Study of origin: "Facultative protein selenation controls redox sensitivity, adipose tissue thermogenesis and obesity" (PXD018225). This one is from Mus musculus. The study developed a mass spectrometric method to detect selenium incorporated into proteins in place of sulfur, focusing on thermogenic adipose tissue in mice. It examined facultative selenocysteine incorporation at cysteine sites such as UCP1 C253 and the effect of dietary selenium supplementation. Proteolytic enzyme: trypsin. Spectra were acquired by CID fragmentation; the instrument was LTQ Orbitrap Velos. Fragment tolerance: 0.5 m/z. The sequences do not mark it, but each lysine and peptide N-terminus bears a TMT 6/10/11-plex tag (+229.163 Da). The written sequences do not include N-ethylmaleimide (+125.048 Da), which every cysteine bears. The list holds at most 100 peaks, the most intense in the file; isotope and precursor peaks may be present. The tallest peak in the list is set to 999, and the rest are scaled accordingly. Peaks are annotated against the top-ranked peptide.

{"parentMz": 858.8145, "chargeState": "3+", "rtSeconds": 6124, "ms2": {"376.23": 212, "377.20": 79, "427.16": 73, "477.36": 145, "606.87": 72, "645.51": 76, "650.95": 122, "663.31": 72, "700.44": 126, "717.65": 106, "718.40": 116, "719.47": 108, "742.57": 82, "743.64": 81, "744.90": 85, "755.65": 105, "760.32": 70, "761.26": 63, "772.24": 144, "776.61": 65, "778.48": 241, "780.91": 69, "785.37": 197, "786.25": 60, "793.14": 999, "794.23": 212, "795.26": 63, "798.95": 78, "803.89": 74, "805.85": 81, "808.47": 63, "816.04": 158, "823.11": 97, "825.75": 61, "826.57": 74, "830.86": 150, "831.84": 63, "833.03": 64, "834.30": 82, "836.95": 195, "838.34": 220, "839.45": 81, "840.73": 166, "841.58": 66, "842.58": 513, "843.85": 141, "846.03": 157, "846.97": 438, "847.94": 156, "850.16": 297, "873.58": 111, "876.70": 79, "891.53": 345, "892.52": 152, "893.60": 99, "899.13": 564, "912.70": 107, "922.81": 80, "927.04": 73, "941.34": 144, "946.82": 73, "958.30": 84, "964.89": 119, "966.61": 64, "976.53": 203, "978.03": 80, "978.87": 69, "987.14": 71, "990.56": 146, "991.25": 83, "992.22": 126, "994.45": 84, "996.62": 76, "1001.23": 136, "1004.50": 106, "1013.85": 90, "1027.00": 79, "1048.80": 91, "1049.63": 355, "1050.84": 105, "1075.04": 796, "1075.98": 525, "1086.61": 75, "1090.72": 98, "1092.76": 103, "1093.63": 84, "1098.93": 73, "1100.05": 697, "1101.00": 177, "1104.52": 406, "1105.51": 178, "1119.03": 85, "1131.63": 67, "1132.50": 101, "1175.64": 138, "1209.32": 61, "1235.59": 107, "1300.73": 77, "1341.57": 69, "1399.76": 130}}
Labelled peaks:
m/z 376.23: y1
m/z 477.36: y2
m/z 645.51: y4-H2O
m/z 650.95: b10 2+
m/z 663.31: y4
m/z 700.44: b11 2+
m/z 760.32: y5-H2O
m/z 778.48: y5
m/z 793.14: b13 2+
m/z 842.58: b14 2+
m/z 873.58: y6-H2O
m/z 891.53: y6
m/z 892.52: y6 isotope
m/z 899.13: b15 2+
m/z 976.53: b7
m/z 990.56: y7
m/z 1049.63: b18 2+
m/z 1086.61: b8-H2O
m/z 1100.05: b19 2+
m/z 1104.52: b8
m/z 1105.51: b8 isotope
m/z 1175.64: y9
m/z 1300.73: b10
m/z 1399.76: b11
Putative peptide: SAFALQEQPVVNAVIDDATK
Chance of being right: 0.99
Alternatives: nothing close
Calculated mass: 2573.4107 Da; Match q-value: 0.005; Source protein: Dihydrolipoyllysine-residue succinyltransferase component of 2-oxoglutarate dehydrogenase complex, mitochondrial (Dlst, Q9D2G2); Species: Mus musculus; Measured neutral mass: 2573.422 Da; Cleavage: one end was not made by the enzyme; Order not fixed by the main ion series: S1-E7, P9-V10, N12-A13, D17-A18